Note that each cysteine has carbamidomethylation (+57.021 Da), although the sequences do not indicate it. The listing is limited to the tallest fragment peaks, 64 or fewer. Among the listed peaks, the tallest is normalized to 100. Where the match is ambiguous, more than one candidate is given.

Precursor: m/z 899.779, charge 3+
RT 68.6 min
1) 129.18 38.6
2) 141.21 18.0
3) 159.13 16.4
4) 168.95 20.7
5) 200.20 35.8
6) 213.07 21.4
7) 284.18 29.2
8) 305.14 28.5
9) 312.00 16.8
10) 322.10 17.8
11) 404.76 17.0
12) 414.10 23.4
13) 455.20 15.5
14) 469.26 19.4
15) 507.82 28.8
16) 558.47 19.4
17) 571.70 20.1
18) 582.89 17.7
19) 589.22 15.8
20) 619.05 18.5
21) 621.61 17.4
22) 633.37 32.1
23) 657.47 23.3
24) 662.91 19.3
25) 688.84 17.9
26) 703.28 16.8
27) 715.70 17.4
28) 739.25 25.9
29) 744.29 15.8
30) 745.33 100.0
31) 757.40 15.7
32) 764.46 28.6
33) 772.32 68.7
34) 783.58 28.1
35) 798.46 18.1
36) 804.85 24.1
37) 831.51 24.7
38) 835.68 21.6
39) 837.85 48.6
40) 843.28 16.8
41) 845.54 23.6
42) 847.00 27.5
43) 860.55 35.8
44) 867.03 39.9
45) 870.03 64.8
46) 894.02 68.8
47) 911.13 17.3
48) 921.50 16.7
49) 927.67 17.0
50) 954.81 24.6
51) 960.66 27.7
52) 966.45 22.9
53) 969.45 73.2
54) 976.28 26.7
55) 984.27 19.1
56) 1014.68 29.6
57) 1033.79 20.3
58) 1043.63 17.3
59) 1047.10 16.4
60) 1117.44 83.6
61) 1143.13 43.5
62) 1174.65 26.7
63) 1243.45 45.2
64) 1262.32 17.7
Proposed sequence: WYDPAKGFGFVSVNDGGKDVFVHR (confidence 0.99)
Mods: none; Chemical formula: C126H177N33O34; Explained intensity: 45%; Cleavages seen: 14 of 23; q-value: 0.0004
Fragment annotation:
- 159.13: imm(W)
- 312.00: y2
- 322.10: a2
- 507.82: y9++
- 558.47: y4
- 633.37: b5
- 657.47: y5
- 715.70: y13++
- 744.29: b6-NH3
- 745.33: y21+++
- 772.32: y6
- 783.58: y22+++
- 837.85: y23+++
- 867.03: y16++
- 894.02: precursor-H2O+++
- 969.45: y18++
- 1014.68: y9
- 1117.44: y21++
- 1174.65: y22++
- 1243.45: y11
- 1262.32: b23++

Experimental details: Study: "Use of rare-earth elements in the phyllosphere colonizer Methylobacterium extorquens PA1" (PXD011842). The sample was taken from Methylorubrum extorquens PA1. Experimental condition: strain: PA1; material: bacterial cells. The protease here was trypsin. Note that the data were acquired on Orbitrap Fusion with HCD fragmentation. MS2 resolution: low (0.5 m/z tolerance).